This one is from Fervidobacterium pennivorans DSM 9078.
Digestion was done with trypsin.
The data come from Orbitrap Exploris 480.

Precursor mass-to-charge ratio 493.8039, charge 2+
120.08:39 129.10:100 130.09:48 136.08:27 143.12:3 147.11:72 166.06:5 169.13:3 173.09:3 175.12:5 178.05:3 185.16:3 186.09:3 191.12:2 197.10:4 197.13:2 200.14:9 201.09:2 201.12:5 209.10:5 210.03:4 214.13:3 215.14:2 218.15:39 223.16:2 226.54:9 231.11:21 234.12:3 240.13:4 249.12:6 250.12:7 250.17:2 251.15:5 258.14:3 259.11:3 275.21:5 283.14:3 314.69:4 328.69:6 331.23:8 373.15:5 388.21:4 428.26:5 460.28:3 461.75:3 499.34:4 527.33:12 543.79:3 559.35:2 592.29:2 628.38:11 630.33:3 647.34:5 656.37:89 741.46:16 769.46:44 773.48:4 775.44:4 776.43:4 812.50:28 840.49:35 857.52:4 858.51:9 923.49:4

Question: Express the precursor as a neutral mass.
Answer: 985.593 Da, obtained as 2 × (m/z − 1.00728).

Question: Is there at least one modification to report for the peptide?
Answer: No, none to report.

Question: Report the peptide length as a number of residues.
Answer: It contains 9 residues.

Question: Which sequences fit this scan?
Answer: GRTIVELAK (confidence 0.99)

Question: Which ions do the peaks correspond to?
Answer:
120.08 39 none
129.10 100 y1-H2O
130.09 48 y1-NH3
136.08 27 none
143.12 3 none
147.11 72 y1
166.06 5 none
169.13 3 none
173.09 3 none
175.12 5 none
178.05 3 none
185.16 3 none
186.09 3 none
191.12 2 none
197.10 4 b2-NH3
197.13 2 TI-H2O internal
200.14 9 y2-H2O
201.09 2 none
201.12 5 y2-NH3
209.10 5 none
210.03 4 none
214.13 3 b2
215.14 2 TI internal
218.15 39 y2
223.16 2 none
226.54 9 none
231.11 21 none
234.12 3 none
240.13 4 none
249.12 6 none
250.12 7 none
250.17 2 none
251.15 5 none
258.14 3 none
259.11 3 none
275.21 5 none
283.14 3 none
314.69 4 none
328.69 6 b6++
331.23 8 y3
373.15 5 none
388.21 4 none
428.26 5 b4
460.28 3 y4
461.75 3 none
499.34 4 a5
527.33 12 b5
543.79 3 none
559.35 2 y5
592.29 2 none
628.38 11 a6
630.33 3 none
647.34 5 none
656.37 89 b6
741.46 16 a7
769.46 44 b7
773.48 4 y7
775.44 4 none
776.43 4 none
812.50 28 a8
840.49 35 b8
857.52 4 none
858.51 9 none
923.49 4 none

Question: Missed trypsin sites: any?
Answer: 1 missed, following R2.

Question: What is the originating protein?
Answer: DUF3798 domain-containing protein (Ferpe_1690, H9UE05), residues 138 to 146.